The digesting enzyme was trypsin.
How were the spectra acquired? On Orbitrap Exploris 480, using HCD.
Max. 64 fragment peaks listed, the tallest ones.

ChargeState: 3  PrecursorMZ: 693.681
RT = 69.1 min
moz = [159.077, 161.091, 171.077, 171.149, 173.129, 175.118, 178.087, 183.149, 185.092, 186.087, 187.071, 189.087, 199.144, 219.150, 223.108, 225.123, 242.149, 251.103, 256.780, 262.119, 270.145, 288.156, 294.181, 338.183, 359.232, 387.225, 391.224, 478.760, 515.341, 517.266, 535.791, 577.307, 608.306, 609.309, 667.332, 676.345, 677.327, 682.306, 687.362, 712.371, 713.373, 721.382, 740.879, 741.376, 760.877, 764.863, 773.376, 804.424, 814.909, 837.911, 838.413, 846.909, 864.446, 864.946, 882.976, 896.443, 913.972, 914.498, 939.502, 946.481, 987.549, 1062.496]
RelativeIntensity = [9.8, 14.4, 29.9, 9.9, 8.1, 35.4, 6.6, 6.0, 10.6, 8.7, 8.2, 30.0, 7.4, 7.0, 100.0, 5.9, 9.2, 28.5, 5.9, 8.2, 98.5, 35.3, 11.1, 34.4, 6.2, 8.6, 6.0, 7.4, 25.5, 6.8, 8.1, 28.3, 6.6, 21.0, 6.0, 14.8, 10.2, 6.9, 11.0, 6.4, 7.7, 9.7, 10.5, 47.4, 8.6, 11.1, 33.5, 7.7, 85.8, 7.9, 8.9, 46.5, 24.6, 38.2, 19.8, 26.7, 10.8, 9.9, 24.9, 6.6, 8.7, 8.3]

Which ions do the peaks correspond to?
y1 +R (175.12), y4 +ALR (515.34), y8++ (478.76), y9++ +N (535.79), y10++ +M(ox) (609.31), y14++ (773.38), y15++ +F (846.91), y16++ +V (896.44), b2 +ST (189.09), b3 +V (288.16), b4 +V (387.23), y8-NH3 (939.50), y10-CH4SO++ (577.31), y14-CH4SO++ (741.38), y14-NH3++ (764.86), y15-CH4SO++ (814.91), y15-H2O++ (837.91), y16-CH4SO++ (864.45), b2-H2O (171.08), b3-H2O (270.15), a2 (161.09), a4 (359.23), int. DA-CO (159.08), int. VV-CO (171.15), int. DA (187.07), int. VV (199.14), int. FGG (262.12), y15-H2O++ iso1 (838.41), y16-CH4SO++ iso1 (864.95)

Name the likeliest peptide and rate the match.
STVVFGGVDM(ox)NPQTDALRR
ID confidence: 99%

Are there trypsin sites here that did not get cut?
The count is 1, after R18.

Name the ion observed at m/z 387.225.
The identity of the m/z 387.225 peak is b4: the first 4 residues (STVV), charge 1+.